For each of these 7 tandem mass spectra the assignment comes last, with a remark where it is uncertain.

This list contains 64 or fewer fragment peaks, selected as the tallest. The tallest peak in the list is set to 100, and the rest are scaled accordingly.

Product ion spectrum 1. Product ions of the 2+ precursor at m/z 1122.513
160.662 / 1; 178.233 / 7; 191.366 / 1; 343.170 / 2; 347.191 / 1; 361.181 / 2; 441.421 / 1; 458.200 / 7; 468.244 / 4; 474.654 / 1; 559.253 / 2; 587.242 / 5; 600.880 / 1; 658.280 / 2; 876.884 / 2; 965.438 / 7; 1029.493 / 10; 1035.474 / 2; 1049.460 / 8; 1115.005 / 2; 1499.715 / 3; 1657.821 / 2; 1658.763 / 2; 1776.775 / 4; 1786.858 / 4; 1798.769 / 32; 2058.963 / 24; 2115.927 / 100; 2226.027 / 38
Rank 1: ADRDEASPYAAMLAAQDVAEK, carrying a sodium ion in place of a proton (+21.982 Da) at an undetermined site [tentative, 40%]
Labelled peaks:
343.17,b3
347.19,y3
458.20,b4
587.24,b5
658.28,b6
1029.49,y19++
1049.46,b20++
1499.72,y14
1786.86,y17
1798.77,b17

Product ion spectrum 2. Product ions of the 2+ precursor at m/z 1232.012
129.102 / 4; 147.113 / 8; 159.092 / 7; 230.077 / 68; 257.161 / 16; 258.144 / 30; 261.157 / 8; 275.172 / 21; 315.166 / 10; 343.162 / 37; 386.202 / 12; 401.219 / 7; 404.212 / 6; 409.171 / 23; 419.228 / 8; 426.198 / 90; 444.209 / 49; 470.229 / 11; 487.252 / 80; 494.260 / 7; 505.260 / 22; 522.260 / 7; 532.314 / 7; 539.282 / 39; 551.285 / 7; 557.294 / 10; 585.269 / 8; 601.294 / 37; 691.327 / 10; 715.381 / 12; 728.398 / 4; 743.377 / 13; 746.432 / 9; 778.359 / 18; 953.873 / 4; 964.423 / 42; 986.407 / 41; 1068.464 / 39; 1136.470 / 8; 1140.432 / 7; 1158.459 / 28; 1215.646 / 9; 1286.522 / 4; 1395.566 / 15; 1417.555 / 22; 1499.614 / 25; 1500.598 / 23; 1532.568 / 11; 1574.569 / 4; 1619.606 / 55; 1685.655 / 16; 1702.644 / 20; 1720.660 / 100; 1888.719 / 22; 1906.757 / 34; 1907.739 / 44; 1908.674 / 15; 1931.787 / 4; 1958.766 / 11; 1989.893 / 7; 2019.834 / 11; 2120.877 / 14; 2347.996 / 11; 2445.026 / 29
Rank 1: DNLTLWTSDMQGDGESGETEQK and a sodium ion in place of a proton (+21.982 Da), position not fixed by the fragments [good, 90%]
Labelled peaks:
129.10,y1-H2O
147.11,y1
159.09,imm. W
230.08,b2
257.16,y2-H2O
258.14,y2-NH3
275.17,y2
315.17,a3
343.16,b3
386.20,y3-H2O
401.22,internal TLW
404.21,y3
426.20,b4-H2O
444.21,b4
487.25,y4-H2O
505.26,y4
539.28,b5-H2O
557.29,b5
691.33,y6
715.38,a6
743.38,b6
778.36,y7
953.87,y17++
964.42,y9
1068.46,b9
1136.47,y11
1395.57,y13
1499.61,b13
1532.57,y14
1619.61,y15
1685.66,b15
1702.64,y16-H2O
1720.66,y16
1888.72,y17-H2O
1906.76,y17
1958.77,b18
2019.83,y18
2120.88,y19
2348.00,y21

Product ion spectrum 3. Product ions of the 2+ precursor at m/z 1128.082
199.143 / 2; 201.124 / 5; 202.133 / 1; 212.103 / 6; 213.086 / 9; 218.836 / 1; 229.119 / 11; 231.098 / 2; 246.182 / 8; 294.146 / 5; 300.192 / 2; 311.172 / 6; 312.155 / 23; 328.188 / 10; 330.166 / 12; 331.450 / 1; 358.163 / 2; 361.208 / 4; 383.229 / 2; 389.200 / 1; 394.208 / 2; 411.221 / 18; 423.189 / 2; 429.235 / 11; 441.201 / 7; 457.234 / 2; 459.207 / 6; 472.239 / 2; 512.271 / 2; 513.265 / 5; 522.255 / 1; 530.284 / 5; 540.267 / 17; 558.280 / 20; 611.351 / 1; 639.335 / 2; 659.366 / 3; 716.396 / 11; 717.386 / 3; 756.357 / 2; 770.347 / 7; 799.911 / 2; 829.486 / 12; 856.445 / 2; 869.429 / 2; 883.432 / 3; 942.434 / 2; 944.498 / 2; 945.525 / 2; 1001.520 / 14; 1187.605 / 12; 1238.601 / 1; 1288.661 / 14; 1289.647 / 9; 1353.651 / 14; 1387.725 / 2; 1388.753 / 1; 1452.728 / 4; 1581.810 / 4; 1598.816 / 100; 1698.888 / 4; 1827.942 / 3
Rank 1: ETVVEVPNVTWGDIGGLQN(deam)VK [firm, 99%]
Modified residues: deamidation on N19
Backbone bonds with an ion: 15 of 20
Labelled peaks:
199.14,internal VV
201.12,internal TV
212.10,internal PN
213.09,b2-H2O
229.12,internal VE
231.10,b2
246.18,y2
300.19,internal TVV
311.17,internal VPN
312.16,b3-H2O
328.19,internal VVE
330.17,b3
361.21,y3
411.22,b4-H2O
429.24,b4
472.24,y4-NH3
530.28,a5
540.27,b5-H2O
558.28,b5
639.34,b6-H2O
659.37,y6
716.40,y7
799.91,y15++
829.49,y8
944.50,y9
1001.52,y10
1187.61,y11
1288.66,y12
1387.73,y13
1581.81,y15-NH3
1598.82,y15

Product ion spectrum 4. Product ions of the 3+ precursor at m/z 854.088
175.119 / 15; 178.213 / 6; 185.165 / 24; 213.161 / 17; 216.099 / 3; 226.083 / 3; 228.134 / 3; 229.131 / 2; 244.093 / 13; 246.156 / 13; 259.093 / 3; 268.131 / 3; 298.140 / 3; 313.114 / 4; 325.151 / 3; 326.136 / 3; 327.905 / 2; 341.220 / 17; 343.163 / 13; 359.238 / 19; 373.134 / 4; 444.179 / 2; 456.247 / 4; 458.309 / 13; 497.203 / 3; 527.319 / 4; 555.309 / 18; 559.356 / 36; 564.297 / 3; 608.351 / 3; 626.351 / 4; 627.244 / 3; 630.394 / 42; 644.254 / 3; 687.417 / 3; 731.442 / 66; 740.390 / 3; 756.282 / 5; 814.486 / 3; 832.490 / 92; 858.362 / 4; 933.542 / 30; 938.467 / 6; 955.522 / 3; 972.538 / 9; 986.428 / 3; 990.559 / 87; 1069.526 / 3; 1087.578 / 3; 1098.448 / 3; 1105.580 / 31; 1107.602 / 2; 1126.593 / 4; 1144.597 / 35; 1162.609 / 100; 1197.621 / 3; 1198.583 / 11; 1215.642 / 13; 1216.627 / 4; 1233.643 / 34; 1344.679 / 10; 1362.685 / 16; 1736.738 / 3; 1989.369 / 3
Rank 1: LVQN(deam)VANNTNEEAGDGTTTATVLAR [firm, 98%]
Modified residues: deamidation on N4
Backbone bonds with an ion: 21 of 24
Labelled peaks:
175.12,y1
185.17,a2
213.16,b2
216.10,internal NT
228.13,internal VQ
229.13,y2-NH3
244.09,internal QN(deam)
246.16,y2
259.09,internal EE
341.22,b3
343.16,internal VQN(deam)
359.24,y3
373.13,internal NEE
456.25,b4
458.31,y4
527.32,a5
555.31,b5
559.36,y5
626.35,b6
630.39,y6
731.44,y7
740.39,b7
814.49,y8-H2O
832.49,y8
933.54,y9
938.47,b9-NH3
972.54,y10-H2O
990.56,y10
1069.53,b10
1087.58,y11-H2O
1105.58,y11
1144.60,y12-H2O
1162.61,y12
1198.58,b11
1215.64,y13-H2O
1216.63,y13-NH3
1233.64,y13
1344.68,y14-H2O
1362.69,y14

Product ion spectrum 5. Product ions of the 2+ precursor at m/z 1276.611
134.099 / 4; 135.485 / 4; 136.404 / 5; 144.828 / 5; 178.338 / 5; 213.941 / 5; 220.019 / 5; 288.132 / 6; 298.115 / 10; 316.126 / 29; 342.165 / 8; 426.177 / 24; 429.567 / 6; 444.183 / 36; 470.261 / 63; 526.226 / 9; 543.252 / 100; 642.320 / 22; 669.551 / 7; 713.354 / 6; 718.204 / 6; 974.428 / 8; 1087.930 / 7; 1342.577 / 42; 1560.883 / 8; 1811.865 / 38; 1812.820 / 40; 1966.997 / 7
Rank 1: (carb)-GNTQVVVPFLTESYSSSQDPPEK [tentative, 40%]
Labelled peaks:
288.13,a3
298.12,b3-H2O
316.13,b3
426.18,b4-H2O
444.18,b4
470.26,y4
526.23,b5-NH3
543.25,b5
642.32,b6

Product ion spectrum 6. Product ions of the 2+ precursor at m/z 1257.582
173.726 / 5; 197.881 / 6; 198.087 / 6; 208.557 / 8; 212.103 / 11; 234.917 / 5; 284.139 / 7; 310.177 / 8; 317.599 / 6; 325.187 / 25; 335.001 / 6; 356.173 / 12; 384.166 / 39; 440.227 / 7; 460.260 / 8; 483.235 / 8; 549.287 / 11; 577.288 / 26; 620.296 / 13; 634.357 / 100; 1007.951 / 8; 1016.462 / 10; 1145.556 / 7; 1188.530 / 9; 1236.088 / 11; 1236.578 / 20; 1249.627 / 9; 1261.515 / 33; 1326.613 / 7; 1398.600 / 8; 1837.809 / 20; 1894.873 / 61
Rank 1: (carb)-GPWVHPEIDNPEYTSDPNLYK [tentative, 40%]
Labelled peaks:
198.09,b2
212.10,internal NP
284.14,internal PW
310.18,y2
325.19,internal PNL
356.17,a3
384.17,b3
483.24,b4
620.30,b5
634.36,y5
1007.95,y17-NH3++
1016.46,y17++
1188.53,b10
1326.61,y11
1894.87,y16

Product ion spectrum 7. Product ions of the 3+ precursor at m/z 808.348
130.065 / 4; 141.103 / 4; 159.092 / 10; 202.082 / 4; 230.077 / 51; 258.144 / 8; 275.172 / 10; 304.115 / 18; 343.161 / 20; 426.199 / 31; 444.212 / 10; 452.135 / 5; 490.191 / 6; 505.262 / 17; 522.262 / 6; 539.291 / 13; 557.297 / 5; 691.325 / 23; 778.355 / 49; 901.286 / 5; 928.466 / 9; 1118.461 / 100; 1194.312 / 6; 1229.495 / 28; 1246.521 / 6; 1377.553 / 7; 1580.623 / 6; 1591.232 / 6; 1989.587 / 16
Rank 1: DNLTLWTSDMQGD(-h2o)GESGETEQK [fair, 65%] / DNLTLWTSDMQGDGE(-h2o)SGETEQK [speculative, 20%]
Labelled peaks (top candidate):
159.09,imm. W
202.08,a2
230.08,b2
258.14,y2-NH3
275.17,y2
304.12,internal TSD
343.16,b3
426.20,b4-H2O
444.21,b4
490.19,internal WTSD
505.26,y4
557.30,b5
691.33,y6
778.36,y7
1118.46,y11
1229.50,y12-NH3
1246.52,y12
1377.55,y13

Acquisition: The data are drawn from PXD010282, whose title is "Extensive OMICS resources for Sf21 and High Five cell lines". The study covers Spodoptera frugiperda and Trichoplusia ni. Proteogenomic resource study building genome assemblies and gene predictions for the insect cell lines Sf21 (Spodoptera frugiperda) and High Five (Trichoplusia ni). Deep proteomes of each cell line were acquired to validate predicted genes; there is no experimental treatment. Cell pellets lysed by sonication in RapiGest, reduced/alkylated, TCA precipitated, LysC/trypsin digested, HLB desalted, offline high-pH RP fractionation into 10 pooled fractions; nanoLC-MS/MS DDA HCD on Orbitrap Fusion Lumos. The protease here was trypsin. Multiply charged fragments may be listed at their singly charged m/z, since the data were charge-deconvoluted.